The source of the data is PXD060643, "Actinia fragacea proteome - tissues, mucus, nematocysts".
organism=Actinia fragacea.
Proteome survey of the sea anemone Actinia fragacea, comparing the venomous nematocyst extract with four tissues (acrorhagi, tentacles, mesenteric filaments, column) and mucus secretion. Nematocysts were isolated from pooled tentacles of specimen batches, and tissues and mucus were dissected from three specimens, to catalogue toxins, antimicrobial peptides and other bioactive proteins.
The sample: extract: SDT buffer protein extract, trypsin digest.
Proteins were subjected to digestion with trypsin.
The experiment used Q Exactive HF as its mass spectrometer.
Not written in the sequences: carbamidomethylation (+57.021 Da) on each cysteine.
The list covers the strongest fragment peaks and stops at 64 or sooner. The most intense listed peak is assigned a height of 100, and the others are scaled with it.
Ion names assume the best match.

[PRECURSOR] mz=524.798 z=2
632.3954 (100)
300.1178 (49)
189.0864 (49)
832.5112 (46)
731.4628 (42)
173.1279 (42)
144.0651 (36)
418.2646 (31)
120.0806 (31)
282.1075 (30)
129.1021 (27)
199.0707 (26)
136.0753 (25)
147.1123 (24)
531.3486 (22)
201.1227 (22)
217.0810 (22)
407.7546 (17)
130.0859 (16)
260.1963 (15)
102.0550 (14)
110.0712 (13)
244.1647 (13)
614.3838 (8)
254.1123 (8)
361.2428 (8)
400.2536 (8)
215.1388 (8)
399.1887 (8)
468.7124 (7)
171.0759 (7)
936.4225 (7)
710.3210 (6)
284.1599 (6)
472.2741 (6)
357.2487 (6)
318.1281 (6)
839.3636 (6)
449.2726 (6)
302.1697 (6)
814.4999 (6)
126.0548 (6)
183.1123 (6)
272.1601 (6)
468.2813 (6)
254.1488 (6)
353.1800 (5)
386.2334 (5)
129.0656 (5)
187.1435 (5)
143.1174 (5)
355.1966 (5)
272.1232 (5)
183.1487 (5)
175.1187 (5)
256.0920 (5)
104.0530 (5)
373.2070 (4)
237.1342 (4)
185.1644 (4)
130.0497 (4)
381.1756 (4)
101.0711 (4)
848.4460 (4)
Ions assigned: y1 +K (147.1123), y2 +L (260.1963), y3 +T (361.2428), y4 +G (418.2646), y5 +I (531.3486), y6 +T (632.3954), y7 +V (731.4628), y8 +T (832.5112), b2 +DT (217.0810), b3 +T (318.1281), y1-H2O (129.1021), y1-NH3 (130.0859), y4-H2O (400.2536), y6-H2O (614.3838), y8-H2O (814.4999), y8-H2O++ (407.7546), b2-H2O (199.0707), b3-H2O (300.1178), b4-H2O (399.1887), a2 (189.0864), int. TV-CO (173.1279), int. TV-H2O (183.1123), int. TI-CO (187.1435), int. TV (201.1227), int. TI (215.1388), int. TIG-H2O (254.1488), int. TIG (272.1601), int. TTV-H2O (284.1599), int. TTV (302.1697), int. TIGT (373.2070)
Proposed peptide: DTTVTIGTLK (prob. 0.99)
Modifications: none
Theoretical neutral mass: 1047.5812 Da
Intensity explained: 67%
Bond coverage: 8 of 9
Protein match: Melanotransferrin-like (LOC116303713, A0A6P8IS45)
Position in protein: 121-130
Measured neutral mass: 1047.581 Da
Residues the ladder does not order: D1-T2